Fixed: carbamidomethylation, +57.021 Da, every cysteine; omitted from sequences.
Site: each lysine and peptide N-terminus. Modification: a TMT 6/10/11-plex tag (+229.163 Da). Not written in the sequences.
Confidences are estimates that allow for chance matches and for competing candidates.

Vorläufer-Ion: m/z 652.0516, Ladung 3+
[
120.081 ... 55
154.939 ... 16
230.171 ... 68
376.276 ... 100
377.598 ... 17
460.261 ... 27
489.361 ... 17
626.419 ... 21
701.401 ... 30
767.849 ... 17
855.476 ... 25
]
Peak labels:
m/z 376.276: y1
m/z 489.361: y2
m/z 626.419: y3
m/z 460.261: b2
m/z 701.401: b5
m/z 855.476: b7
m/z 120.081: Imm-F
m/z 230.171: cleaved tag
Suggested sequence: TEIAGPGFINVHLK
Estimated probability: 90%
Mods: only the fixed ones; Calculated monoisotopic mass: 1953.1453 Da; Mass error: -6.3 ppm; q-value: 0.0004; From protein: Arginine--tRNA ligase, cytoplasmic (rars1, Q7ZVF4); Position in protein: 155-168; Order taken from the database: T1-E2, I3-G5, P6-G7, F8-V11

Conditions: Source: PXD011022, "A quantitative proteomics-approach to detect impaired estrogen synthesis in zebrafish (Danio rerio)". Sample source (organism): Danio rerio. The sample: material: testis; time: 21 days exposure. Protease for the digest: trypsin. Measured on Q Exactive.